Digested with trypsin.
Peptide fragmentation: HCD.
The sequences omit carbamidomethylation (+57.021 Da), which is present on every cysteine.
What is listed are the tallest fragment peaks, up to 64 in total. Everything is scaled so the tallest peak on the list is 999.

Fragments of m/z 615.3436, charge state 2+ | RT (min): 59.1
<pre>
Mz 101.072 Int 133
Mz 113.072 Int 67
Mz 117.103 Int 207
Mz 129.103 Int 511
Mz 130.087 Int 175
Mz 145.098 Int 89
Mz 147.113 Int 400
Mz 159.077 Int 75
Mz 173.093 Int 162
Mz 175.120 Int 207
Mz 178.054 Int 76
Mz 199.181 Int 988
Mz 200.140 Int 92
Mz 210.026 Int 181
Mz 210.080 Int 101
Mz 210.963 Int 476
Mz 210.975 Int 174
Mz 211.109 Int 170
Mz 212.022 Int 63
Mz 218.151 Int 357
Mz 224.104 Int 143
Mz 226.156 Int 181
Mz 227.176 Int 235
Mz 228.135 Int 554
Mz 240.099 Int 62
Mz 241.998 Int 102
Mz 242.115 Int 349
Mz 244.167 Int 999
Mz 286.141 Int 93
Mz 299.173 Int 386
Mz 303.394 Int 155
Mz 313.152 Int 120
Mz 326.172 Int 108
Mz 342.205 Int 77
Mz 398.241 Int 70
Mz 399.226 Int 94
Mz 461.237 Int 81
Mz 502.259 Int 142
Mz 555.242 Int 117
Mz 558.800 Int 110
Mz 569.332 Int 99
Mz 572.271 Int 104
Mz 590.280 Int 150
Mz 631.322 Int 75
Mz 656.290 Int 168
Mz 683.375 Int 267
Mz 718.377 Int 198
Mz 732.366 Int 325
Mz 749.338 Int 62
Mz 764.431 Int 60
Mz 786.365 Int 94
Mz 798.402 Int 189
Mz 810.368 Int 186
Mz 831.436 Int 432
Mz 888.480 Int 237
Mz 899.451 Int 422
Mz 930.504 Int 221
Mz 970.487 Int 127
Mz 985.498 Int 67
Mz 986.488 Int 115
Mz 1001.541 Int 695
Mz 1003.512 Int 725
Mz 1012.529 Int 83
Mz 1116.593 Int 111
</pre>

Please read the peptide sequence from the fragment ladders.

Given a precursor m/z of 615.3436 and a charge of 2+, the neutral mass equals 1228.673 Da.

Beginning at water plus a proton (19.018), read the y ions from the C-terminus:
y1 147.113: +128.095 = K
y2 218.151: +71.038 = A
y4 461.237: +243.086 = maybe D + Q, or E + N, or G + W; order not shown
y5 590.280: +129.043 = E
y6 718.377: +128.097 = K
y8 888.480: +170.103 = maybe A + V, or G + L/I; order not shown
y9 1003.512: +115.032 = D
y10 1116.593: +113.081 = L/I
Step from the last y ion to MH+: 113.09 = L/I

b series, reading in from the N-terminus, initial value a proton (1.007):
b2 227.176: +226.169 = possibly L/I + L/I
b3 342.205: +115.029 = D
b4 399.226: +57.021 = G
b ion 1012.529: +613.303 = residues not identified by this step
Going from the last b ion to the whole peptide (MH+ minus water): 199.14 = maybe A + K; order not shown

The complement of y 718.377 lies 113.08 from b 399.226: L/I

So far the sequence reads LLDGLKE[243.086]AK, with masses in place of the unread parts. L is written for L/I.

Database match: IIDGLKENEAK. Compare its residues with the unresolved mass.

243.086 Da is NE, whose residues add up to 243.086.
The whole peptide comes to 1228.666 Da, against 1228.673 measured.

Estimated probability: 99%
Matched peaks: 199.181 (a2), 1003.512 (y9), 129.103 (y1-18), 147.113 (y1), 218.151 (y2), 888.480 (y8), 227.176 (b2), 718.377 (y6), 130.087 (y1-17), 590.280 (y5), 502.259 (y9^2), 986.488 (y9-17), 1116.593 (y10), 558.800 (y10^2), 572.271 (y5-18), 399.226 (b4), 286.141 (IDG internal), 200.140 (y2-18), 1012.529 (b9), 461.237 (y4), 342.205 (b3), 985.498 (y9-18)